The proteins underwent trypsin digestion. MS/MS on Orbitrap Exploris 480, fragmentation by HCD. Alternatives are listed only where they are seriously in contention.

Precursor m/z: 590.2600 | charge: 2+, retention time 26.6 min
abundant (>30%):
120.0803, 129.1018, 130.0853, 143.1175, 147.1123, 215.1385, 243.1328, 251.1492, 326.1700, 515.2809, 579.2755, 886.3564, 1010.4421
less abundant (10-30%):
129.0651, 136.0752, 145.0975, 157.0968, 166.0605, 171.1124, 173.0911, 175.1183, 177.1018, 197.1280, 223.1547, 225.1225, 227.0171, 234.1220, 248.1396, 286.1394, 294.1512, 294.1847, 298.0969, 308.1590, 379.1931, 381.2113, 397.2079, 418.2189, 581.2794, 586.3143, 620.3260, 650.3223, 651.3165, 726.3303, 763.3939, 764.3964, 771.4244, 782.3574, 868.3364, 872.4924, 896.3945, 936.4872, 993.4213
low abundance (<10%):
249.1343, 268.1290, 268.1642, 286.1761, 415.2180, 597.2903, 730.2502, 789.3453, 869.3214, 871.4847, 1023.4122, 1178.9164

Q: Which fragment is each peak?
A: 120.08 is imm(F), 129.10 is a1, 130.09 is y1-NH3, 147.11 is y1, 157.10 is b1, 294.15 is b2, 294.18 is y2, 381.21 is y3, 579.28 is y5-H2O, 597.29 is y5, 726.33 is y6, 868.34 is b7-H2O, 869.32 is y7-NH3, 886.36 is y7, 1023.41 is y8

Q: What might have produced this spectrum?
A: [Carbamyl]-LHC[Carbamidomethyl]ESESFK (0.90)

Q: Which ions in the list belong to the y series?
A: y1, y2, y3, y5, y6, y7 and y8.

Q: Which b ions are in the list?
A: b1 and b2.

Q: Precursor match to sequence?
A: By calculation the m/z is 590.2586, which means an error of +2.4 ppm.

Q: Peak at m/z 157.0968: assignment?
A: m/z 157.0968: b1, the first residue (L), charge 1+.